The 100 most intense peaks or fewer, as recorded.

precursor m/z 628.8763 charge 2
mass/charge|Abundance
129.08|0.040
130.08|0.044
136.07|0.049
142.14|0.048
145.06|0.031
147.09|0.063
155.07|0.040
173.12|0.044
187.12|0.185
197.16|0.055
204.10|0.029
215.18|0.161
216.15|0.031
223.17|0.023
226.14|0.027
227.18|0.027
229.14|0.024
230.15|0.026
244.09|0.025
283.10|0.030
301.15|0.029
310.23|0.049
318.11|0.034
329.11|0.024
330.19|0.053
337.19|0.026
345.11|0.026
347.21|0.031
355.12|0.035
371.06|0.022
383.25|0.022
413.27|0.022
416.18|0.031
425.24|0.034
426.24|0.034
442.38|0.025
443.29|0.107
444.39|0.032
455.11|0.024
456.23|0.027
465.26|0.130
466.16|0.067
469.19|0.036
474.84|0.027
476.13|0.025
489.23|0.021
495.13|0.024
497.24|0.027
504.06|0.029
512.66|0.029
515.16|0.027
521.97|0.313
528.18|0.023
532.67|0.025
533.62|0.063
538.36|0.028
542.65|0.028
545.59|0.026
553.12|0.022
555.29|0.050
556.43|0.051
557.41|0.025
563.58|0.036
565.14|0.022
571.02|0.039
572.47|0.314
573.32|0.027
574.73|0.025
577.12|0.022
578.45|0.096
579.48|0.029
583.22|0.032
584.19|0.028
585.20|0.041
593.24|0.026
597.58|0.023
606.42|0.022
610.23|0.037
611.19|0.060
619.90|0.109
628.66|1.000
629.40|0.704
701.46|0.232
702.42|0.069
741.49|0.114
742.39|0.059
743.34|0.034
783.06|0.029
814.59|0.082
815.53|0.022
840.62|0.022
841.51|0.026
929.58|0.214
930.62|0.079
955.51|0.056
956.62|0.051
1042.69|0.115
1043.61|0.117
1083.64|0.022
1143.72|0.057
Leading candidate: ITIDLPKETVK 98%
Modifications: none | Calculated mass: 1255.7388 Da | Precursor mass error: -0.6 ppm | Bonds covered: 7 of 10 | Species: Ruminiclostridium cellulolyticum | Neutral mass: 1255.738 Da | Stretches of unproven order: P6-E8, T9-V10
Peak annotations:
y1: 147.09
y3: 347.21
y6: 701.46
y7: 814.59
y8: 929.58
y8(2+): 465.26
y9: 1042.69
y9(2+): 521.97
y10: 1143.72
y10(2+): 572.47
b2: 215.18
b4: 443.29
b5: 556.43
y2-NH3: 229.14
b2-H2O: 197.16
b3-H2O: 310.23
b4-H2O: 425.24
b5-H2O: 538.36
a2: 187.12
precursor-H2O(2+): 619.90
b4 iso1: 444.39
b5 iso1: 557.41
y6 iso1: 702.42
y7 iso1: 815.53
y8 iso1: 930.62

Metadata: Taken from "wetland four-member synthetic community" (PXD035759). Sample conditions: organism: Ruminiclostridium cellulolyticum + Desulfovibrio vulgaris + Methanospirillum hungatei + Methanosaeta concilii; strain: H10 + Hildenborough + JF-1 + GP6; material: cells (quad-culture cell pellet); medium: modified VM medium with 10 g/L cellulose. Protease: trypsin. Precursors were fragmented using HCD; instrument: LTQ Orbitrap Elite. Fragments were measured at unit resolution, so match them within 0.5 m/z.